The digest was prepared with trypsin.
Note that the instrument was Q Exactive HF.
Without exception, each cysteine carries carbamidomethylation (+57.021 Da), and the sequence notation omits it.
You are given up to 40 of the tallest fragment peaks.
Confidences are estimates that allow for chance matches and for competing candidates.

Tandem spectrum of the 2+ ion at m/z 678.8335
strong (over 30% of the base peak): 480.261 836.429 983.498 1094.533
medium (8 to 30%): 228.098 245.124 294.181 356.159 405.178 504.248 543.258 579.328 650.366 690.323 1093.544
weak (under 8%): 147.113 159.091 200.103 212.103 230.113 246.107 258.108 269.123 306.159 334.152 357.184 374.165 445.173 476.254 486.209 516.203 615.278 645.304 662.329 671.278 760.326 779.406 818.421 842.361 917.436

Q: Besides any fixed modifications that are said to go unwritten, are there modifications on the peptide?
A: Nope.

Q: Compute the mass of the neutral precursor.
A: The neutral mass is 1355.652 Da, from (m/z − 1.00728) × 2.

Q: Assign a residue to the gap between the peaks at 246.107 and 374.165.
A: The gap is 128.058, which matches glutamine (Q), residue mass 128.059.

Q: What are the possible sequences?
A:
- SGTQFGEAVWFK [0.99]

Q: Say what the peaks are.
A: 147.113 [y_1] | 159.091 [imm. W] | 212.103 [TQ-H2O internal] | 228.098 [b_3-H2O] | 230.113 [TQ internal] | 246.107 [b_3] | 258.108 [GEA internal] | 294.181 [y_2] | 306.159 [WF-CO internal] | 334.152 [WF internal] | 356.159 [b_4-H2O] | 374.165 [b_4] | 405.178 [FGEA internal] | 480.261 [y_3] | 579.328 [y_4] | 650.366 [y_5] | 760.326 [b_8-H2O] | 779.406 [y_6] | 818.421 [y_7-H2O] | 836.429 [y_7] | 983.498 [y_8] | 1093.544 [y_9-H2O] | 1094.533 [y_9-NH3]

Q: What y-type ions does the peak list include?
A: y1, y2, y3, y4, y5, y6, y7 and y8.

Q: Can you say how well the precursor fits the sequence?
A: Expected m/z 678.8328; deviation +1.1 ppm.

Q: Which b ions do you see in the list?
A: b3 and b4.